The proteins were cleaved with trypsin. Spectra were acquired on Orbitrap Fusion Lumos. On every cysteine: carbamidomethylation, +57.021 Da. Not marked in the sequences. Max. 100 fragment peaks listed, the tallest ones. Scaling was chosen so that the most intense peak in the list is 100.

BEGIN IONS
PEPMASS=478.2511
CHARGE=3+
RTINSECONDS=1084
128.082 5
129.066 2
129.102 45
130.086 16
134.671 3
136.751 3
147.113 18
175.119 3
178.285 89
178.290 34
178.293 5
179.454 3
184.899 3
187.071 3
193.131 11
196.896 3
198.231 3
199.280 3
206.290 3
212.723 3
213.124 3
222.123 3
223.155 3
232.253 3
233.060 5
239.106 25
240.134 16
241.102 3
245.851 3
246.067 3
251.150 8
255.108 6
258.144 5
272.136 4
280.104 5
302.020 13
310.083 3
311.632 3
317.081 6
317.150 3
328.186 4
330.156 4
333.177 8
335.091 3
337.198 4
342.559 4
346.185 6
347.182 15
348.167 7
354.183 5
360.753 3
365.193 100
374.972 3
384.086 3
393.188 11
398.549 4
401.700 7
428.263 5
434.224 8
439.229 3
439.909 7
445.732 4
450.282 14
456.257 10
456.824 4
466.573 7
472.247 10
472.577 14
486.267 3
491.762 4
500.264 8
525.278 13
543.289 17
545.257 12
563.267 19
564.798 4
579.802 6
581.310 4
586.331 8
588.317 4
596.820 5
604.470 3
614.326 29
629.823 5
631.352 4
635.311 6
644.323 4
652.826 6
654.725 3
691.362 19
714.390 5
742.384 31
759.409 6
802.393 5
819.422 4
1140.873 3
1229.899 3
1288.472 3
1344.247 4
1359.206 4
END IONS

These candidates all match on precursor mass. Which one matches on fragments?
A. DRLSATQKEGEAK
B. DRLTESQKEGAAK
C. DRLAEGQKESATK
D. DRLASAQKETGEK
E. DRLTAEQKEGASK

Best fit: D
Match counts for b and y ions: 6 for A, 4 for B, 4 for C, 15 for D and 4 for E.

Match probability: 0.99
Annotation:
- y1, 147.113
- y3, 333.177
- y4, 434.224
- y5, 563.267
- y6, 691.362
- y6^2, 346.185
- y7, 819.422
- y8^2, 445.732
- y11^2, 581.310
- y12^3, 439.909
- b2, 272.136
- b4, 456.257
- b5, 543.289
- b6, 614.326
- b7, 742.384
- b9^2, 500.264
- y1-H2O, 129.102
- y1-NH3, 130.086
- y2-H2O, 258.144
- y5-H2O, 545.257
- y7-NH3, 802.393
- y7-NH3^2, 401.700
- b2-NH3, 255.108
- b4-NH3, 439.229
- b5-H2O, 525.278
- b12-NH3^2, 635.311
- a4, 428.263
- a6, 586.331
- a7, 714.390
- parent-H2O^3, 472.247
- parent-NH3^3, 472.577